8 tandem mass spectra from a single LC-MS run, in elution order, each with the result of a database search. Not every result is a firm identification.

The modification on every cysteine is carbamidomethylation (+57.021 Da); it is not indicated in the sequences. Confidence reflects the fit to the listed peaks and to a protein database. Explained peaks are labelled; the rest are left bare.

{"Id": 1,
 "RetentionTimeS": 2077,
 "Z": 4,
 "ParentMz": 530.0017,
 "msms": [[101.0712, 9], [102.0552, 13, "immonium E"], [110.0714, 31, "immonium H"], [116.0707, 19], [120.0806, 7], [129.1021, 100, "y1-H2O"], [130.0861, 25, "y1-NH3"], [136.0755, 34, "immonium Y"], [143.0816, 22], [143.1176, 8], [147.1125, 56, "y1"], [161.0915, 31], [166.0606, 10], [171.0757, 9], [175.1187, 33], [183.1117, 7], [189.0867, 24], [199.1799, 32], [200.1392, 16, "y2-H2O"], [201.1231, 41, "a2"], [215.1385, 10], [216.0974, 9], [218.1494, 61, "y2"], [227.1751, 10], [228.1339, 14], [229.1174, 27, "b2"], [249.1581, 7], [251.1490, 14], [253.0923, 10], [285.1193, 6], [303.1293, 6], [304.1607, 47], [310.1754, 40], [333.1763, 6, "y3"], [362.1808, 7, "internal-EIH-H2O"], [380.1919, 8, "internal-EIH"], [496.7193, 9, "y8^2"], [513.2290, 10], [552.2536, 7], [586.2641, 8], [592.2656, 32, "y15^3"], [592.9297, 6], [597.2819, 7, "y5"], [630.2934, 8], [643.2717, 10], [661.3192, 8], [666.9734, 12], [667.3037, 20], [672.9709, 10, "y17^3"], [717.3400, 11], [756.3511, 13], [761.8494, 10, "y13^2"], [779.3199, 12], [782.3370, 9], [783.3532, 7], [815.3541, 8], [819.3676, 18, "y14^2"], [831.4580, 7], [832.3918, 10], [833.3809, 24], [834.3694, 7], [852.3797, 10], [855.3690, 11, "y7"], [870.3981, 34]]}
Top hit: VEIHDSDSKLHEETYDAK with an M+1 precursor
Confidence in the match: 0.99
Chemical formula: C90H138N24O35
Order not fixed by the main ion series: S6-L10, T14-Y15

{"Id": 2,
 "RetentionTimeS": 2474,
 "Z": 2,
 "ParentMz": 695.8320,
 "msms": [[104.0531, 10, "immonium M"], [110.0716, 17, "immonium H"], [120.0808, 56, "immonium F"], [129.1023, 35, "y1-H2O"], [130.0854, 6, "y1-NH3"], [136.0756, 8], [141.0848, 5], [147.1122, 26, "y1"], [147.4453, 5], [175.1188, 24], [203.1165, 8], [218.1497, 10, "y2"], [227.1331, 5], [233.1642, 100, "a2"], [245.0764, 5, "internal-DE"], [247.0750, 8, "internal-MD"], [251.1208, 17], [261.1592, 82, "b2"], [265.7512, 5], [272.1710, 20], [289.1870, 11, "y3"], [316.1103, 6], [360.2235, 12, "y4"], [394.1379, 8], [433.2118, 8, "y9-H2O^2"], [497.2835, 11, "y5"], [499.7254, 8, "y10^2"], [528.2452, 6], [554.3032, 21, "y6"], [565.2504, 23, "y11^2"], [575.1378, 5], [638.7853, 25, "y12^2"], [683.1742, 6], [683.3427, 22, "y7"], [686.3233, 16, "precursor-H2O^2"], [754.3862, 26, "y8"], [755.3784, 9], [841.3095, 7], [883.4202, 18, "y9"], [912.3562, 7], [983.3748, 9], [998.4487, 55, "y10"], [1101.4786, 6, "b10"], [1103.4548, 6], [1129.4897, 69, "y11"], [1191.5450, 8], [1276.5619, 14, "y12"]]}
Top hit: IFMDEAEGHAAAK with an M+1 precursor
Confidence in the match: 0.99
Chemical formula: C60H92N16O20S
Order not fixed by the main ion series: none

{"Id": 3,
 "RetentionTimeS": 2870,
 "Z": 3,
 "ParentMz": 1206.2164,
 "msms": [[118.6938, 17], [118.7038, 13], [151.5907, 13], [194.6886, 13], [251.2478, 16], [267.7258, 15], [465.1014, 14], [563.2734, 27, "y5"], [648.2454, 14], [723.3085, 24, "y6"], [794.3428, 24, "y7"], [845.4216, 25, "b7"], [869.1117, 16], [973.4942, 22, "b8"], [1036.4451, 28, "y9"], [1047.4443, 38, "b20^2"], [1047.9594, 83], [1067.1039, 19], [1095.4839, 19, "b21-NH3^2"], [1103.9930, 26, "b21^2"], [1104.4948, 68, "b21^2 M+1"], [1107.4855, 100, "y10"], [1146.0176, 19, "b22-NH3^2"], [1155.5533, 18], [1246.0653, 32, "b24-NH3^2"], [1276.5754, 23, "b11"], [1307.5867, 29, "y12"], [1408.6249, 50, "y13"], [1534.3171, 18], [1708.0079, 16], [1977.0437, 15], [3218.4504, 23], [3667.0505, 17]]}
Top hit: TIQHEHVQTSDGAGNTSDSQITTVAQNACSNQSK with an M+2 precursor
Confidence in the match: 0.80
Also possible: TIQHEHVQTSDGAGN[+0.9840]TSDSQITTVAQNACSNQSK with an M+1 precursor, 0.05

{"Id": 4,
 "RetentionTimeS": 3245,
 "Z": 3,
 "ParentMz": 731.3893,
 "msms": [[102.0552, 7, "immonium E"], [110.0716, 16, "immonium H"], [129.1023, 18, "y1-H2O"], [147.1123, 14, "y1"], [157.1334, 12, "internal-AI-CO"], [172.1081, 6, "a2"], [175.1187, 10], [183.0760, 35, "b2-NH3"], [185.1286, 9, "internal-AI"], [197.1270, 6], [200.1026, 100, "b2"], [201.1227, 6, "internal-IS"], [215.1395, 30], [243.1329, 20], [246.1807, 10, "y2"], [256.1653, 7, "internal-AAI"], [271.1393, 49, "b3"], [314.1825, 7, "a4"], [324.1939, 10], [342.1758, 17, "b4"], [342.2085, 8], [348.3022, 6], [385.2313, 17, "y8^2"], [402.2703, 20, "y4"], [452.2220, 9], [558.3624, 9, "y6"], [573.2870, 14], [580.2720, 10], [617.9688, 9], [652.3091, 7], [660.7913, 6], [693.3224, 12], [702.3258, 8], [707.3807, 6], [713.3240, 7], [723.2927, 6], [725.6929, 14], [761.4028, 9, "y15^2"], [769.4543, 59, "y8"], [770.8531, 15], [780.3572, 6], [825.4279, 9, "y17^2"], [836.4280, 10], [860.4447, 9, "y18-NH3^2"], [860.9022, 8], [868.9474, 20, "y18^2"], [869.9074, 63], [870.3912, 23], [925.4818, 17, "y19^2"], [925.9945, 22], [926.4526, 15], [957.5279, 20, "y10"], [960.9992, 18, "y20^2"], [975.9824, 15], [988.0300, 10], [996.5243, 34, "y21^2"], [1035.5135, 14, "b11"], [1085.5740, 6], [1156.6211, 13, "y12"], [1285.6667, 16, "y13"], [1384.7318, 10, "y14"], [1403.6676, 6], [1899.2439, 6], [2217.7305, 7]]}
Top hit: AQAAISAGHVEAQSTPNGVGVVK with an M+1 precursor
Confidence in the match: 0.99
Chemical formula: C93H155N29O32
Order not fixed by the main ion series: A1-Q2, A7-G8, A12-Q13, S14-T15, P16-N17, G18-V19, G20-V21

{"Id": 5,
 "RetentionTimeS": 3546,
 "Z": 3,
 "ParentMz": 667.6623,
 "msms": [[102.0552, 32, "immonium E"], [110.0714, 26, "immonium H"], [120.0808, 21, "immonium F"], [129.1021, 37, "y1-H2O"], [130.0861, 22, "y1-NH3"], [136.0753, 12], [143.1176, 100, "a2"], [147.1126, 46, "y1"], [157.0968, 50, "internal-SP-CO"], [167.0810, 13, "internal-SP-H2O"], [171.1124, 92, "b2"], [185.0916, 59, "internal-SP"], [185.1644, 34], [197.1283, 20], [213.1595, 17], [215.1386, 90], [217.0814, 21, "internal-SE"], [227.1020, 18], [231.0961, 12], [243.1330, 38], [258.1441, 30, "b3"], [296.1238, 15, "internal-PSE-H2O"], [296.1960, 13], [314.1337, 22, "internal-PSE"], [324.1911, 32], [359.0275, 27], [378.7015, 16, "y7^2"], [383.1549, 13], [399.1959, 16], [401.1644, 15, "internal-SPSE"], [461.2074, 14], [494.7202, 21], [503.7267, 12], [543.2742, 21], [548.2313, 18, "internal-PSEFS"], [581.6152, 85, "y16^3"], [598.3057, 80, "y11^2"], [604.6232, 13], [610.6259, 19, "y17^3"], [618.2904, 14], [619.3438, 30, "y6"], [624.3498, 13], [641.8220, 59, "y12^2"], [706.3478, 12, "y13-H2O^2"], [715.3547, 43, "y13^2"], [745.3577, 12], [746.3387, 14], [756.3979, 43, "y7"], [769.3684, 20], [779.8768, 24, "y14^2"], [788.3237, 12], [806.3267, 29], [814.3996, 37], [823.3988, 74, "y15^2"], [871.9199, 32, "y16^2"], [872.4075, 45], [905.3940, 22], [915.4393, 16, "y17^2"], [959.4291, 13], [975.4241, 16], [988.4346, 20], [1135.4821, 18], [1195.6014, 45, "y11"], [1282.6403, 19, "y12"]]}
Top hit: AVSPSEFSPDNIHSQSAVK with an M+1 precursor
Confidence in the match: 0.99
Chemical formula: C86H134N24O31
Order not fixed by the main ion series: A1-V2, P9-I12, S14-V18

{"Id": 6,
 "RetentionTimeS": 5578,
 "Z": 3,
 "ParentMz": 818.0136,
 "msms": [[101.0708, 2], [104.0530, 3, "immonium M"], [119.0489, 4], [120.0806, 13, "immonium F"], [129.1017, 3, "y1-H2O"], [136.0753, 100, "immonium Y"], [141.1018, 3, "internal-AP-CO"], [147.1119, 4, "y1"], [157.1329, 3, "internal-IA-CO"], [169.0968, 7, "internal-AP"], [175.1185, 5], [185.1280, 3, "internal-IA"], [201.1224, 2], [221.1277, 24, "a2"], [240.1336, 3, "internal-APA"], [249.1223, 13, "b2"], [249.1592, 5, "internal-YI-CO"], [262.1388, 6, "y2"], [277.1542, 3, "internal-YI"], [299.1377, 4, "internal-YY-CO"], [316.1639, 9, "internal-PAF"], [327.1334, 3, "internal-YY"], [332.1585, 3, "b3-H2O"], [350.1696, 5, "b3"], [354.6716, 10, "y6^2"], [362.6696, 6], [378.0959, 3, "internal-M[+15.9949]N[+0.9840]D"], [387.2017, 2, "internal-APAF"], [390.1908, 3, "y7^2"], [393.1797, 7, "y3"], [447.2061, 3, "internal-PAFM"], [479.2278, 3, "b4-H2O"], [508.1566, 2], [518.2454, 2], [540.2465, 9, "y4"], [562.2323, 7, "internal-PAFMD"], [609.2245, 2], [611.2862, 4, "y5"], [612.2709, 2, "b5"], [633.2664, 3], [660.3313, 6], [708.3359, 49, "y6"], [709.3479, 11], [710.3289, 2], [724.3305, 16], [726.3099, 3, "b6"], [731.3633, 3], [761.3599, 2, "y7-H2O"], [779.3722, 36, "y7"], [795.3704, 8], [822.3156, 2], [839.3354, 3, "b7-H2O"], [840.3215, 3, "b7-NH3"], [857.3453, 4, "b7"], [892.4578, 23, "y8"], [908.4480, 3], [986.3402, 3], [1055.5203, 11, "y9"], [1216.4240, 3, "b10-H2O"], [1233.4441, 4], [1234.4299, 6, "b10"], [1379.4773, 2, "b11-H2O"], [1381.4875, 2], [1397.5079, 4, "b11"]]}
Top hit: TFTFDNMM[+15.9949]N[+0.9840]DYYIAPAFMDK
Confidence in the match: 0.65
Also possible: TFTFDNMM[+15.9949]NDYYIAPAFMDK with an M+1 precursor, 0.20

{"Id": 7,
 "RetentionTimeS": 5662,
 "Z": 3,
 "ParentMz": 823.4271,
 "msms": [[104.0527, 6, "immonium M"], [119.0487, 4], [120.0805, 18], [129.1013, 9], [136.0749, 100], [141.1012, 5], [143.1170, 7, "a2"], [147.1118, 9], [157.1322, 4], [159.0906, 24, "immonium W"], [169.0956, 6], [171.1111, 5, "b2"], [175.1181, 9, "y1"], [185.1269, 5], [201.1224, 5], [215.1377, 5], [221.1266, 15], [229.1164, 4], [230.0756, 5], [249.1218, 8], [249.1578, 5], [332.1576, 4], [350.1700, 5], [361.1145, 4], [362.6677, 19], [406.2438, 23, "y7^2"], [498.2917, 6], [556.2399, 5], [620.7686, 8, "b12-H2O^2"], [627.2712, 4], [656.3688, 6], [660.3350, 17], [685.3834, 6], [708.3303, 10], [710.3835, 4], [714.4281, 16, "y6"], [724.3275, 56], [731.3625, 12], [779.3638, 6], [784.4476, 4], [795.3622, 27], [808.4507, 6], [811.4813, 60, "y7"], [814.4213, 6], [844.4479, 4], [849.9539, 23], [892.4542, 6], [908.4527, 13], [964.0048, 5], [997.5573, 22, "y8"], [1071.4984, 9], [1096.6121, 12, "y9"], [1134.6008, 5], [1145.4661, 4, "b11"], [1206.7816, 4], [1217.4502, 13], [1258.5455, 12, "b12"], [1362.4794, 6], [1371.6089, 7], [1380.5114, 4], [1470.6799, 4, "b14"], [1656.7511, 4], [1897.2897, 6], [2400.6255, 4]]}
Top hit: GLGDDNDNKDTLIVWPPMVVIR with an M+1 precursor
Confidence in the match: 0.90
Chemical formula: C109H175N29O34S
Order not fixed by the main ion series: G1-L2, G3-T11, P17-I21

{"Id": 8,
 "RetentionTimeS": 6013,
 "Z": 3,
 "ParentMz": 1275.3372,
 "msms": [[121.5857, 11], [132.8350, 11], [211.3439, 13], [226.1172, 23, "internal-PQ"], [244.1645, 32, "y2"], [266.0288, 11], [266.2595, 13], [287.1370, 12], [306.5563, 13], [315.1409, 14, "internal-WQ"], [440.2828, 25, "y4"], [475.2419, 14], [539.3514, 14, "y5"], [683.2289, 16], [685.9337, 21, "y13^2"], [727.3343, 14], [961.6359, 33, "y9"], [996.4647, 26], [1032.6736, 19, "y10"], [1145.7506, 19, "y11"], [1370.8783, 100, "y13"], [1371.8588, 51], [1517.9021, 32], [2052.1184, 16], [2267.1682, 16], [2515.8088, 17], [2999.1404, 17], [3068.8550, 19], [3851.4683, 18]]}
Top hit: DPTEAGTNSLGTSGPTYTQLWQFPQIAPILVVPVPK with an M+1 precursor
Confidence in the match: 0.55

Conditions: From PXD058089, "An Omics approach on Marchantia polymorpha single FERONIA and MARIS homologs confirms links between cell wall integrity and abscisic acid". Derived from Marchantia polymorpha. Conditions of this sample: run type: fraction series; material: thallus with rhizoids; pooled conditions: Tak-1, Tak-2, Mpfer-1, Mpmri-1; extract: strong cation exchange fractionation; fraction: SCX fraction 7. The sample was digested using trypsin. These are HCD spectra acquired on Q Exactive Plus.